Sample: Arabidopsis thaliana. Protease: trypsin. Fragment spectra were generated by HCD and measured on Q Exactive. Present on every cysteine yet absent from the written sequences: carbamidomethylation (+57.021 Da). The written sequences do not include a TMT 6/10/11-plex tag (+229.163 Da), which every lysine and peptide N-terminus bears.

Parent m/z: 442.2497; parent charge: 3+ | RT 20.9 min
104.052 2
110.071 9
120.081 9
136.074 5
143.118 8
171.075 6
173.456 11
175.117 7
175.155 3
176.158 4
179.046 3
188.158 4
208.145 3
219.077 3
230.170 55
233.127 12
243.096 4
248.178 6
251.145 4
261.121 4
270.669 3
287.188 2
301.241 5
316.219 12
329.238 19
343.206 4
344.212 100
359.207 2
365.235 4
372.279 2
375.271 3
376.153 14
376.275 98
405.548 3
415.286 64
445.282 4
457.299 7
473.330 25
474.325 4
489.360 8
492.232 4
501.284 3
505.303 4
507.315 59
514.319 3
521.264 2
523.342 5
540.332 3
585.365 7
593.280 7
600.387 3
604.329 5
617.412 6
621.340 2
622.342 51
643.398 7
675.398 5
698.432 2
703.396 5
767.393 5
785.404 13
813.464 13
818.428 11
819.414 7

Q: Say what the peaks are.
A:
  376.28 y1
  507.32 y2
  622.34 y3
  785.40 y4
  344.21 b1
  540.33 b3
  703.40 b4
  818.43 b5
  604.33 y3-18
  767.39 y4-18
  316.22 a1
  415.29 a2
  675.40 a4
  233.13 PY-28 internal
  261.12 PY internal
  104.05 immonium M
  136.07 immonium Y
  230.17 tag ion

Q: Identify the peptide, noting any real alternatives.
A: NVPYDMK
Estimated confidence: good
Alternatives: none

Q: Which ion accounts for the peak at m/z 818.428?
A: m/z 818.428, ion b5, the first 5 residues (NVPYD), charge 1+.

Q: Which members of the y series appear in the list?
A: y1, y2, y3 and y4.